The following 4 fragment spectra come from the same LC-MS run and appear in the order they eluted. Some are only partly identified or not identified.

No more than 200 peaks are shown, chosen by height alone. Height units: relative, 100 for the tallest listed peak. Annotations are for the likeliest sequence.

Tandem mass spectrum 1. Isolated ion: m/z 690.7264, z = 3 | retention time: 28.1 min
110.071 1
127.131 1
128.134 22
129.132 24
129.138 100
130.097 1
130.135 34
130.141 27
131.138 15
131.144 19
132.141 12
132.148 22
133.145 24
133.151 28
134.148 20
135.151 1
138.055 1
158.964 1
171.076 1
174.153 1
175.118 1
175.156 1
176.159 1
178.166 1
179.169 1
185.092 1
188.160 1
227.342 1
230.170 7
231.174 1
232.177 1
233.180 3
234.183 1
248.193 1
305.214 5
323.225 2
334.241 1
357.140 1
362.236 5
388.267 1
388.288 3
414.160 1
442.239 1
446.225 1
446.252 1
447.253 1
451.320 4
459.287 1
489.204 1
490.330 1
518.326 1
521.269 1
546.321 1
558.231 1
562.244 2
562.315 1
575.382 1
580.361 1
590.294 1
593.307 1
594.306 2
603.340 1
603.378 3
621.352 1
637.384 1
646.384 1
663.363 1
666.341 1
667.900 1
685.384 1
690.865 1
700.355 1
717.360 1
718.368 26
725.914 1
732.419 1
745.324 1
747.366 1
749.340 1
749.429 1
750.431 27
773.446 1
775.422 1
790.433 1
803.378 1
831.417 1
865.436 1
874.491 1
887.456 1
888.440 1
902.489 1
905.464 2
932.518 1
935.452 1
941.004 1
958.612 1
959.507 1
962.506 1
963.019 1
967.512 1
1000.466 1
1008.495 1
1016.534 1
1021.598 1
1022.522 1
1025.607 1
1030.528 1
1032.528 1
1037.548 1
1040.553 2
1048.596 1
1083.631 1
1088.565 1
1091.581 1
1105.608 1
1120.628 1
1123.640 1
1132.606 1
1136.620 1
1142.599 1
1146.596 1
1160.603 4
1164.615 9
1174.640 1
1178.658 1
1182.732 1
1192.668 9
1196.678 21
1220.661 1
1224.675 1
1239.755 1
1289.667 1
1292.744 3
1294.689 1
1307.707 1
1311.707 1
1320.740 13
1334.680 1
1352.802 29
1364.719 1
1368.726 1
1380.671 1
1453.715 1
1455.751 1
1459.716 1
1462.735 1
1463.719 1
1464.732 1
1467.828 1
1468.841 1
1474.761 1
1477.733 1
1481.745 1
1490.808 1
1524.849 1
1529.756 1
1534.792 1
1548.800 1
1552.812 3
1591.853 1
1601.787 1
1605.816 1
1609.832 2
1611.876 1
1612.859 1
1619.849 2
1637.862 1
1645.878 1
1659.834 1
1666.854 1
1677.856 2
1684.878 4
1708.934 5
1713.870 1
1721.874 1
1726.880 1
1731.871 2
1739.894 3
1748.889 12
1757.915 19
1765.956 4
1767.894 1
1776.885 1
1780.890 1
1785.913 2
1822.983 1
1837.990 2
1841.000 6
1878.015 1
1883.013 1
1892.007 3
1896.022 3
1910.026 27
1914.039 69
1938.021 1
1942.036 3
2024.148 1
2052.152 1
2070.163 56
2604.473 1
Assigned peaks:
ion	m/z
reporter ion	127.13
reporter ion	128.13
reporter ion	129.13
reporter ion	129.14
reporter ion	130.14
reporter ion	130.14
reporter ion	131.14
reporter ion	131.14
reporter ion	132.14
reporter ion	132.15
reporter ion	133.15
reporter ion	133.15
reporter ion	134.15
reporter ion	135.15
whole tag	305.21
a1	334.24
internal PSGD	357.14
b1	362.24
y1	451.32
b2	459.29
a3	518.33
b3	546.32
y2	580.36
b4	603.34
internal P(+15.99)GK(+304.21)	603.38
y3	637.38
y7-H2O++	667.90
b5-H2O	700.36
b5	718.37
y4-H2O	732.42
y4	750.43
internal P(+15.99)GK(+304.21)P(+15.99)G	773.45
b6	831.42
b7	888.44
internal P(+15.99)GK(+304.21)P(+15.99)GE	902.49
y5	1182.73
y6	1239.76
a8	1292.74
b8	1320.74
y7	1352.80
y8	1467.83
y8 M+1	1468.84
b10	1490.81
y9	1524.85
a11	1591.85
y10	1611.88
b11	1619.85
y11	1708.93
prec	2070.16
Proposed peptide: (+304.21)-GPSGDP(+15.99)GK(+304.21)P(+15.99)GEK(+304.21)
Certainty: 0.75

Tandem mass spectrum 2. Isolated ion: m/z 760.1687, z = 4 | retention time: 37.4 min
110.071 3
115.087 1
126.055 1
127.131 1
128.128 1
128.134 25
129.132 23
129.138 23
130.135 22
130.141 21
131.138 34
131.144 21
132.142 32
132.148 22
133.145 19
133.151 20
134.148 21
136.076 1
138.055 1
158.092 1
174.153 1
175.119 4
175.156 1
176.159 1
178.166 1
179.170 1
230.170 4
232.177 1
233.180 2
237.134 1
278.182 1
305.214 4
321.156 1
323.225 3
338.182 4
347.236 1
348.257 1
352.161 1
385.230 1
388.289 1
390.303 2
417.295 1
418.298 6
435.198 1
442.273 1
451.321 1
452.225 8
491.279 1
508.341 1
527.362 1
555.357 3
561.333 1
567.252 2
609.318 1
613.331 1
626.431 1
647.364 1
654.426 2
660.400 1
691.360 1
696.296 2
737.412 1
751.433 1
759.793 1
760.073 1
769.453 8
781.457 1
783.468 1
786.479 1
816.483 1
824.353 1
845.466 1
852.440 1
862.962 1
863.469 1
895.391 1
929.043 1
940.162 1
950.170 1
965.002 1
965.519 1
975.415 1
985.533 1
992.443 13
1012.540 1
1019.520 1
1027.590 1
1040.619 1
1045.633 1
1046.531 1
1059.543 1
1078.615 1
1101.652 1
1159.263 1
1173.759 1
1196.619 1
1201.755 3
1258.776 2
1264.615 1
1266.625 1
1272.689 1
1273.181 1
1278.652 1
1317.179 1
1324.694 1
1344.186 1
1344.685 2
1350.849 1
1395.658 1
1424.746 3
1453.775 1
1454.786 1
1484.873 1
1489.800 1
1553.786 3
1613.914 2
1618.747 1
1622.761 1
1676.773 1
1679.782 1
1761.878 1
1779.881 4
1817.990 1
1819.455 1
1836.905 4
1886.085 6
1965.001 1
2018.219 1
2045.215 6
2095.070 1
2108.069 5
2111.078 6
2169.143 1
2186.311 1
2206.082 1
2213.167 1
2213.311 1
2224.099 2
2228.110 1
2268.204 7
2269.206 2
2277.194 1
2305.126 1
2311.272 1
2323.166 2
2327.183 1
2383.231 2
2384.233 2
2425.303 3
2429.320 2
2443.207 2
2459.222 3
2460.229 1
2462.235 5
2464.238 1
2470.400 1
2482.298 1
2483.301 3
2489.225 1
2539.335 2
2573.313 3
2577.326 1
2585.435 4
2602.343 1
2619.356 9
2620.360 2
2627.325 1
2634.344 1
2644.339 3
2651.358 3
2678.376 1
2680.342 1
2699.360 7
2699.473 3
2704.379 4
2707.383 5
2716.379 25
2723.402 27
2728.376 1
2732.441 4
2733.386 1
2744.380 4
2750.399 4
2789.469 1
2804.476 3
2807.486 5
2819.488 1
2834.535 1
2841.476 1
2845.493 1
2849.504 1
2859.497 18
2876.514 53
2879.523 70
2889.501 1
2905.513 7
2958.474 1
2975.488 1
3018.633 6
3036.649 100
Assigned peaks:
ion	m/z
Imm-H	110.07
reporter ion	127.13
reporter ion	128.13
reporter ion	128.13
reporter ion	129.13
reporter ion	129.14
reporter ion	130.14
reporter ion	130.14
reporter ion	131.14
reporter ion	131.14
reporter ion	132.14
reporter ion	132.15
reporter ion	133.15
reporter ion	133.15
reporter ion	134.15
Imm-Y	136.08
y1-NH3	158.09
y1	175.12
b2++	278.18
whole tag	305.21
y2-NH3	321.16
y2	338.18
b4++	385.23
a1	390.30
b1	418.30
y3-NH3	435.20
y3	452.23
a2	527.36
b2	555.36
y4	567.25
a3	626.43
b3	654.43
y5	696.30
b4	769.45
b13+++	781.46
y6	824.35
y7	895.39
y8-NH3	975.42
y8	992.44
a5	1173.76
b5	1201.76
b6	1258.78
y9	1424.75
b8	1484.87
y10	1553.79
b9	1613.91
y12-H2O	1761.88
y12	1779.88
y13	1836.91
y16	2483.30
y17-H2O	2602.34
Proposed peptide: (+304.21)-IHVDK(+304.21)GPEEK(+304.21)PAQEN(+0.98)NYR
Certainty: 0.98

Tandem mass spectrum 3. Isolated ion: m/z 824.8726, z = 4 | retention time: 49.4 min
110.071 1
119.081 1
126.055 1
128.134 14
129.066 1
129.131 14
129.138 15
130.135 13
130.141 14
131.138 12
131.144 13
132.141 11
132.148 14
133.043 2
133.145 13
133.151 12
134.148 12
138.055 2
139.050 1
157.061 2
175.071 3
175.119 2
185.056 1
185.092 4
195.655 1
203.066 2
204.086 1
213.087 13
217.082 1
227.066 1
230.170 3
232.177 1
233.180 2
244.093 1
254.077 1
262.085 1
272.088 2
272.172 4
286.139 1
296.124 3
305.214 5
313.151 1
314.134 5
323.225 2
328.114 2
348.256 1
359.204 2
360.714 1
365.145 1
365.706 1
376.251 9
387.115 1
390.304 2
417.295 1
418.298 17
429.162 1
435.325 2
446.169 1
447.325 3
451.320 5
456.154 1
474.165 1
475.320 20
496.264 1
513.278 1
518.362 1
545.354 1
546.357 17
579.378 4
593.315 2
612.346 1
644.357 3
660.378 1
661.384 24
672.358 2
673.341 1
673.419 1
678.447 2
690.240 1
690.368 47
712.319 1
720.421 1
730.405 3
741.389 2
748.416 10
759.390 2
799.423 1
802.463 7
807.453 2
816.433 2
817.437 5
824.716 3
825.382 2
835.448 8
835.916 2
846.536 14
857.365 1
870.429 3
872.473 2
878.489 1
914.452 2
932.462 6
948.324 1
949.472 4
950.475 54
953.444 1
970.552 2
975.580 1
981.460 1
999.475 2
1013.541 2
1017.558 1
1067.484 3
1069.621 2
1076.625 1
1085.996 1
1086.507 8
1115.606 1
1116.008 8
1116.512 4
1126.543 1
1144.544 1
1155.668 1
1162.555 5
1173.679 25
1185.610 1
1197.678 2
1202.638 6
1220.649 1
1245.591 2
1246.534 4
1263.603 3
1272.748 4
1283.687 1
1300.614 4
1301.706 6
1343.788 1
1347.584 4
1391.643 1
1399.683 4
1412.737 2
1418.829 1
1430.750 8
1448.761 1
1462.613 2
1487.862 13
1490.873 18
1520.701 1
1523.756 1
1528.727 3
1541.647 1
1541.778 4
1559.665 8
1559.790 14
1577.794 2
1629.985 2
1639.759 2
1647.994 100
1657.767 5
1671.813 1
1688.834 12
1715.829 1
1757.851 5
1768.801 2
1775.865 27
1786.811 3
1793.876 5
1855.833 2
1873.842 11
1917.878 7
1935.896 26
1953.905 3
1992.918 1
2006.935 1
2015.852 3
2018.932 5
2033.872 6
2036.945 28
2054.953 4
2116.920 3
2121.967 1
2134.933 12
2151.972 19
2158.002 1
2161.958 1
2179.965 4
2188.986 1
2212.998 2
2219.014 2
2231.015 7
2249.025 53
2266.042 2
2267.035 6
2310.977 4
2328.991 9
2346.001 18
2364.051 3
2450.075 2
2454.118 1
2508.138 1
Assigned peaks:
ion	m/z
Imm-H	110.07
reporter ion	128.13
reporter ion	129.13
reporter ion	129.14
reporter ion	130.14
reporter ion	130.14
reporter ion	131.14
reporter ion	131.14
reporter ion	132.14
reporter ion	132.15
Imm-C(cam)	133.04
reporter ion	133.15
reporter ion	133.15
reporter ion	134.15
internal SS-H2O	157.06
internal SS	175.07
y1	175.12
internal DS-H2O	185.06
internal SP	185.09
internal DS	203.07
internal DP	213.09
internal DT	217.08
internal QD	244.09
internal TC(+57.02)	262.09
y2	272.17
internal PDT-H2O	296.12
whole tag	305.21
internal PDT	314.13
internal DPD	328.11
y3	359.20
a1	390.30
b1	418.30
internal DPDT	429.16
internal PDTC(+57.02)	474.17
y4	496.26
a2	518.36
b2	546.36
y5	593.32
b3-NH3	644.36
b3	661.38
y6-H2O	672.36
y6-NH3	673.34
internal PDTC(+57.02)SE	690.24
y6	690.37
y18+++	712.32
a4	720.42
b4-H2O	730.41
b4	748.42
y7-H3PO4	759.39
a5	807.45
b5-H2O	817.44
b5	835.45
y7	857.37
y8-H3PO4	872.47
b6-H2O	932.46
b6	950.48
y10-H3PO4	1115.61
y9	1126.54
b8-H2O	1144.54
b8	1162.56
y11-H3PO4	1202.64
b9-H2O	1245.59
b9	1263.60
y11	1300.61
y12-H3PO4	1301.71
y12	1399.68
y13-H3PO4	1430.75
y13	1528.73
y14-H3PO4	1559.79
y14-H2O	1639.76
y14	1657.77
y15-H3PO4	1688.83
y15-H2O	1768.80
y16-H3PO4	1775.87
y15	1786.81
y16-H2O	1855.83
y16	1873.84
y17-H3PO4	1935.90
y17-H2O	2015.85
y17	2033.87
y18-H3PO4	2036.95
y18-H2O	2116.92
y18	2134.93
y19-H3PO4	2151.97
y20-H3PO4	2249.03
y20-H2O	2328.99
y21-H3PO4	2364.05
Proposed peptide: (+304.21)-LQDSSDPDTC(+57.02)SEEEVSSRLS(+79.97)PPHSPR
Certainty: 0.85
Runners-up: (+304.21)-LQDSSDPDTC(+57.02)SEEEVS(+79.97)SRLSPPHSPR [0.05]; (+304.21)-LQDSSDPDTC(+57.02)SEEEVSS(+79.97)RLSPPHSPR [0.05]
The site of the modification is ambiguous.

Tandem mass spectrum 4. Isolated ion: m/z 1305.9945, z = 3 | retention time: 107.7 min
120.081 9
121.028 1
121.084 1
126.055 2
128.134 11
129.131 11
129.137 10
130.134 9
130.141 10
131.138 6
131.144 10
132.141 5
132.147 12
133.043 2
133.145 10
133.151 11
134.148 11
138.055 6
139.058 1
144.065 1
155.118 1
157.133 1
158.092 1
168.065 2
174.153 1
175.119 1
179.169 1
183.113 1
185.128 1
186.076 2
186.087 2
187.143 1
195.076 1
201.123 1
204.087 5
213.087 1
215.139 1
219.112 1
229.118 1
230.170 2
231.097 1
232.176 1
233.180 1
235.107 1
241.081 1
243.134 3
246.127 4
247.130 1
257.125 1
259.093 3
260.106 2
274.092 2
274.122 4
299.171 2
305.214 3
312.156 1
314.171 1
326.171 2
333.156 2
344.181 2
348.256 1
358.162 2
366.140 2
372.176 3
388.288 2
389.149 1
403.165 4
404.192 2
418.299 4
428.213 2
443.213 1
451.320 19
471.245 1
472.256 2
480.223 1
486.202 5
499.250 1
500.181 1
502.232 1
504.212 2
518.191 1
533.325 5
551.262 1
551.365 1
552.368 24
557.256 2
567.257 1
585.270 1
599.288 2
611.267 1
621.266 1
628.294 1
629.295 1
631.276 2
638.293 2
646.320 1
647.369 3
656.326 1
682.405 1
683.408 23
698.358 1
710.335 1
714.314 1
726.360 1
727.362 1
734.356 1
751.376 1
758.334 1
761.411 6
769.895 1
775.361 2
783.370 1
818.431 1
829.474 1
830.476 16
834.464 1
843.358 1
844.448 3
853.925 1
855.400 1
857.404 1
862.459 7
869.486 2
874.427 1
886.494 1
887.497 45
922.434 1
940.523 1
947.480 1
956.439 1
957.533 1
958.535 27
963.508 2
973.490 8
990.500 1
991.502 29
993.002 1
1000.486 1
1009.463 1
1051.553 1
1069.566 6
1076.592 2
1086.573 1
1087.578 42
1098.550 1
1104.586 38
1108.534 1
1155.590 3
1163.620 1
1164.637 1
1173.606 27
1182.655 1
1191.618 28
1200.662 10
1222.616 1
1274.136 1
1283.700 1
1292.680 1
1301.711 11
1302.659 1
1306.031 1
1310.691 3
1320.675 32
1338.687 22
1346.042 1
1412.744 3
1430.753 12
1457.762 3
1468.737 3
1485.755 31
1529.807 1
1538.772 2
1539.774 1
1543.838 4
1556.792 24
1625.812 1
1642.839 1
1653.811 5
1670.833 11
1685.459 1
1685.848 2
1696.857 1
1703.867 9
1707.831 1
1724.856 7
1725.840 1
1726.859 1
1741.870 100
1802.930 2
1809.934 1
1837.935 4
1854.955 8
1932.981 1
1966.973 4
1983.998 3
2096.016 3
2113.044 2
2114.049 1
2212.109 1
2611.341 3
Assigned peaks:
ion	m/z
Imm-F	120.08
Imm-F M+1	121.08
reporter ion	128.13
reporter ion	129.13
reporter ion	129.14
reporter ion	130.13
reporter ion	130.14
reporter ion	131.14
reporter ion	131.14
reporter ion	132.14
reporter ion	132.15
Imm-C(cam)	133.04
reporter ion	133.15
reporter ion	133.15
reporter ion	134.15
internal AL-CO	157.13
internal AN-CO	158.09
internal LS-H2O	183.11
internal AL	185.13
internal AN	186.09
internal TI-CO	187.14
internal LS	201.12
internal TE-H2O	213.09
internal TI	215.14
internal FA	219.11
internal EV	229.12
internal TE	231.10
internal SF	235.11
internal EE-H2O	241.08
internal EL	243.13
internal C(+57.02)I-CO	246.13
internal C(+57.02)I-CO M+1	247.13
internal ANA	257.13
internal EE	259.09
internal VC(+57.02)	260.11
internal C(+57.02)I	274.12
internal NAL	299.17
whole tag	305.21
internal ALE	314.17
internal TEL-H2O	326.17
internal FAN	333.16
internal TEL	344.18
internal EEV	358.16
internal LEE	372.18
internal EVC(+57.02)	389.15
internal C(+57.02)IE	403.17
internal FANA	404.19
b1	418.30
internal NALE	428.21
internal ALEE	443.21
y1	451.32
internal LEEV	471.25
internal FFAN	480.22
internal EVC(+57.02)I	502.23
internal C(+57.02)IET	504.21
internal EEVC(+57.02)	518.19
b2	533.33
y2	552.37
b3	647.37
y3	683.41
b4	761.41
y4	830.48
a5	834.46
b5-H2O	844.45
b5	862.46
y5-H2O	869.49
y5	887.50
y6-H2O	940.52
y6	958.54
a6	963.51
b6-H2O	973.49
b6	991.50
y7-H2O	1069.57
a7	1076.59
b7-H2O	1086.57
y7	1087.58
b7	1104.59
a8	1163.62
b8-H2O	1173.61
y8-H2O	1182.66
b8	1191.62
y8	1200.66
y9-H2O	1283.70
y9	1301.71
a9	1310.69
b9-H2O	1320.68
b9	1338.69
y10-H2O	1412.74
y10	1430.75
a10	1457.76
b10-NH3	1468.74
b10	1485.76
b11-H2O	1538.77
b11-H2O M+1	1539.77
y11	1543.84
b11	1556.79
y26-H2O++	1625.81
a12	1642.84
b12-NH3	1653.81
b12	1670.83
y12-H2O	1685.85
y12	1703.87
b13-NH3	1724.86
b13	1741.87
y13	1802.93
b14-NH3	1837.94
b14	1854.96
b15-NH3	1966.97
b15	1984.00
b16-NH3	2096.02
b16	2113.04
b16 M+1	2114.05
b17	2212.11
Proposed peptide: (+304.21)-LDNNTELSFFANALEEVC(+57.02)IETIEAGFMTK(+304.21) as its M+1 isotope
Certainty: 0.99

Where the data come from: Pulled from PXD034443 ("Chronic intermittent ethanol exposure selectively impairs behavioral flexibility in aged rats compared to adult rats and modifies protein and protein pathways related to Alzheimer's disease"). Species: Rattus norvegicus. The sample: material: hippocampus; time: aged (70 weeks old at start); tmt mix: ethanol gavage and water gavage rats; fraction: 2. For digestion, trypsin was used. For these measurements the instrument was Q Exactive HF.